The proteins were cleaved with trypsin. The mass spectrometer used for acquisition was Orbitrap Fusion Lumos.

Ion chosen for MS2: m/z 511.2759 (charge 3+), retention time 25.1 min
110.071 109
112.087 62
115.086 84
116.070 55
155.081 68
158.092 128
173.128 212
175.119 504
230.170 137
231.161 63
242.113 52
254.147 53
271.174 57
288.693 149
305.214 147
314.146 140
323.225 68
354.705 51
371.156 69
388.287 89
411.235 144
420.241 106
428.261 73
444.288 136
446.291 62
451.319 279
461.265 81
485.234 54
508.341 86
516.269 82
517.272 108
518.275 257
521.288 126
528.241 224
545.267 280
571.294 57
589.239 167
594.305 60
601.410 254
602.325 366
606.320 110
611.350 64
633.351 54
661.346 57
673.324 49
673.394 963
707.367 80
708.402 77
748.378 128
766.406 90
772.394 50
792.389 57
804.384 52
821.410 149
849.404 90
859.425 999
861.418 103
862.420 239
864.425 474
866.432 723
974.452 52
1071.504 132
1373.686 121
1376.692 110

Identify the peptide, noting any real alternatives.
[TMTpro]-RPN[Deamidated]SVQPGSER (prob. 0.99)

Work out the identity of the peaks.
y8 (859.43); b3 (673.39); y1 (175.12); y5 (545.27); y5-NH3 (528.24); tag ion (305.21); y10 (1071.50); y1-NH3 (158.09); b9-NH3^2+ (606.32); precursor^2+ (766.41); internal PGSE (371.16); b1^2+ (231.16); immonium R-NH3 (112.09); b2-NH3^2+ (271.17); y9 (974.45); internal PGS (242.11); y7 (772.39); y6 (673.32)

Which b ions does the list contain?
b1 and b3.

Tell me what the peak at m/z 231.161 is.
The peak at m/z 231.161 is the ion b1^2+, which here means the first residue (R), charge 2+.

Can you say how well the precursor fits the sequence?
By calculation the m/z is 511.2764, which means an error of -1.1 ppm.

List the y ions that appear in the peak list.
y1, y5, y6, y7, y8, y9 and y10.